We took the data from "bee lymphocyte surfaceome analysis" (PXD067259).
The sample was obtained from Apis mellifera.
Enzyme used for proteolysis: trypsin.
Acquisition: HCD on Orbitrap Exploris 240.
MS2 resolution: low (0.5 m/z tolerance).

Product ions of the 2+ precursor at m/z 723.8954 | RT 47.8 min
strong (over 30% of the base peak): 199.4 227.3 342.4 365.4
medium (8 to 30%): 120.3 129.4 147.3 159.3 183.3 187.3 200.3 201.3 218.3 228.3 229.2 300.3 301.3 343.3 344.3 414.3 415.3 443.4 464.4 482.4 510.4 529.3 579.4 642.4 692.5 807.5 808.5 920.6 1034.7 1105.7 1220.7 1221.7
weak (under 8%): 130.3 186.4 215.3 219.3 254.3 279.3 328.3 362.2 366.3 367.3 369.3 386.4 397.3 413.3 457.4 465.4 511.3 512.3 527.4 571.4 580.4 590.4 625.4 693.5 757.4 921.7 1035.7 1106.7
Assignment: LLDANLDIDVFAK (0.99)
PTMs: none; Elemental formula: C66H107N15O21; Monoisotopic mass: 1445.7766 Da; Precursor error: -0.2 ppm; Matched intensity: 59%; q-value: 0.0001; From protein: Apolipophorins (LOC408961, A0A7M7SQ18); Protein positions: 2232-2244; Protein's organism: Apis mellifera; Residues whose order the peaks leave open: none
Explained peaks: 147.3 [y1] | 218.3 [y2] | 365.4 [y3] | 464.4 [y4] | 579.4 [y5] | 692.5 [y6] | 807.5 [y7] | 920.6 [y8] | 1034.7 [y9] | 1105.7 [y10] | 1220.7 [y11] | 227.3 [b2] | 342.4 [b3] | 413.3 [b4] | 527.4 [b5] | 510.4 [b5-NH3] | 199.4 [a2] | 120.3 [F immonium] | 366.3 [y3 M+1] | 465.4 [y4 M+1] | 580.4 [y5 M+1] | 693.5 [y6 M+1] | 808.5 [y7 M+1] | 921.7 [y8 M+1] | 1035.7 [y9 M+1] | 1106.7 [y10 M+1] | 1221.7 [y11 M+1]